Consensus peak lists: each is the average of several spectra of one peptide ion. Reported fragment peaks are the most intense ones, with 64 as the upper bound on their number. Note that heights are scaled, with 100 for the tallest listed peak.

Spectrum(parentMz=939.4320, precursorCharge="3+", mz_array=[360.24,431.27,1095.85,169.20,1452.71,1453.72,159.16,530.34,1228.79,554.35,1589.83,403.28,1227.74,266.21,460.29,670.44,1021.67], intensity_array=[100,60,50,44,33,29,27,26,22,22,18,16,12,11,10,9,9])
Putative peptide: VPFDAPPVADFAHGGTC[Carbamidomethyl]VYFDGWYK [tentative, 60%] or none of these [tentative, 40%]
Annotated peaks:
- a_4, 431.27
- y_19++, 1095.85
- a_2, 169.20
- y_12, 1452.71
- y_12 iso1, 1453.72
- W immonium, 159.16
- b_5, 530.34
- y_14+++, 554.35
- y_13, 1589.83
- b_12, 1227.74

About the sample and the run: Species: Zea mays. Peptide fragmentation: HCD. Low-resolution MS/MS; allow 0.5 m/z on fragment masses.